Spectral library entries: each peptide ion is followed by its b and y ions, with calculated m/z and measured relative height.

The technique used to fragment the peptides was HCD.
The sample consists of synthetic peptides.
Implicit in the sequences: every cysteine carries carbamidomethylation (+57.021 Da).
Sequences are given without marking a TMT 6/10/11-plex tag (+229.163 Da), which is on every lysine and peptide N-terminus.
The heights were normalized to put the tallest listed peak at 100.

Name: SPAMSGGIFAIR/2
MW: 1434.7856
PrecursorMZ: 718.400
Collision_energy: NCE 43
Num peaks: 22
175.1190 100 y1
288.2030 14 y2
317.2022 76 b1
359.2401 11 y3
414.2550 2 b2
485.2921 30 b3
506.3085 8 y4
616.3326 18 b4
619.3926 3 y5
676.4141 5 y6
703.3646 8 b5
733.4355 8 y7
760.3861 7 b6
817.4075 62 b7
820.4676 14 y8
930.4916 22 b8
951.5081 10 y9
1022.5452 9 y10
1077.5601 6 b9
1119.5979 30 y11
1148.5972 2 b10
1261.6812 3 b11

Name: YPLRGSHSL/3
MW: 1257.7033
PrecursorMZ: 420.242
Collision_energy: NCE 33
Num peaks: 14
110.0706 59 imm H
132.1019 29 y1
219.1339 46 y2
380.2394 10 b4++
393.2336 49 b1
408.7501 7 b5++
433.7458 5 y8++
452.2661 68 b6++
490.2863 5 b2
520.7956 100 b7++
564.3116 17 b8++
603.3704 5 b3
866.4843 5 y8
903.5250 5 b6

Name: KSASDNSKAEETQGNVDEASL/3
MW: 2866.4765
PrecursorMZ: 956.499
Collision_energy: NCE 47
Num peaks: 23
132.1019 60 y1
219.1339 79 y2
290.1711 2 y3
294.2177 13 b1++
337.7337 19 b2++
373.2523 18 b3++
416.7683 11 b4++
474.2817 100 b5++
531.3032 15 b6++
574.8192 12 b7++
587.4281 57 b1
745.4973 12 b3
753.4482 31 b8++
788.9667 18 b9++
853.4880 31 b10++
918.0093 20 b11++
947.5562 52 b5
968.5331 8 b12++
1032.5625 8 b13++
1061.0732 5 b14++
1061.5991 20 b6
1118.0946 3 b15++
1148.6312 11 b7

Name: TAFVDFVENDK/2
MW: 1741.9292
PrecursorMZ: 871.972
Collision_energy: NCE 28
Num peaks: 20
331.2179 26 b1
376.2757 100 y1
402.2550 32 b2
491.3027 7 y2
549.3234 36 b3
605.3456 24 y3
648.3918 31 b4
734.3882 25 y4
763.4188 79 b5
833.4566 14 y5
910.4872 17 b6
980.5250 58 y6
1009.5556 19 b7
1095.5520 31 y7
1138.5981 16 b8
1194.6204 17 y8
1252.6411 5 b9
1341.6888 15 y9
1367.6681 32 b10
1412.7260 13 y10

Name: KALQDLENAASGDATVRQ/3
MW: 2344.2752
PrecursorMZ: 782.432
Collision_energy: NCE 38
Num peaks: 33
147.0764 4 y1
294.2177 4 b1++
303.1775 3 y2
329.7362 8 b2++
386.2783 10 b3++
402.2459 2 y3
450.3076 10 b4++
503.2936 3 y4
507.8210 100 b5++
564.3631 18 b6++
574.3307 25 y5
587.4281 6 b1
628.8843 32 b7++
658.4652 3 b2
685.9058 32 b8++
689.3577 2 y6
721.4244 15 b9++
746.3792 8 y7
756.9429 5 b10++
771.5493 3 b3
800.4590 2 b11++
833.4112 18 y8
886.4832 4 b13++
899.6078 2 b4
904.4483 14 y9
975.4854 6 y10
1014.6348 6 b5
1089.5283 9 y11
1127.7189 1 b6
1218.5709 4 y12
1256.7615 1 b7
1331.6550 3 y13
1446.6819 2 y14

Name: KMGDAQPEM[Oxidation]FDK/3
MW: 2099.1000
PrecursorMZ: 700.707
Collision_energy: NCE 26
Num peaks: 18
376.2757 19 y1
445.7621 58 b4++
481.2807 8 b5++
491.3027 8 y2
506.2546 62 y6++
545.3100 100 b6++
593.8364 4 b7++
638.3711 12 y3
658.3577 31 b8++
731.8754 12 b9++
785.4065 12 y4
805.4095 4 b10++
862.9230 15 b11++
890.5170 4 b4
961.5541 8 b5
1011.5018 31 y6
1089.6127 38 b6
1210.5975 12 y8

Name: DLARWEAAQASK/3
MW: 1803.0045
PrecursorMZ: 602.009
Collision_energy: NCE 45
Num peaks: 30
232.1575 1 y2++
343.2133 40 b4++
345.1971 100 b1
376.2757 52 y1
436.2530 4 b5++
458.2812 67 b2
463.3078 76 y2
500.7743 37 b6++
529.3184 63 b3
534.3448 73 y3
536.2928 16 b7++
571.8114 16 b8++
635.8407 30 b9++
638.3540 1 y9++
662.4034 24 y4
671.3593 6 b10++
673.8726 3 y10++
685.4194 10 b4
714.8753 3 b11++
730.4146 15 y11++
733.4406 24 y5
804.4777 22 y6
871.4988 3 b5
933.5203 10 y7
1000.5413 12 b6
1071.5785 7 b7
1119.5996 7 y8
1142.6156 10 b8
1270.6742 7 b9
1428.7433 1 b11

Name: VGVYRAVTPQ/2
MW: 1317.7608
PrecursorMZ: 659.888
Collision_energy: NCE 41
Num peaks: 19
147.0764 37 y1
244.1292 100 y2
329.2386 25 b1
345.1768 13 y3
386.2601 25 b2
402.7501 35 b5++
438.2687 10 b6++
485.3285 66 b3
487.8029 8 b7++
538.3267 8 b8++
648.3918 35 b4
671.3835 5 y6
804.4929 7 b5
834.4468 8 y7
875.5300 8 b6
933.5153 5 y8
974.5984 4 b7
990.5367 46 y9
1075.6461 4 b8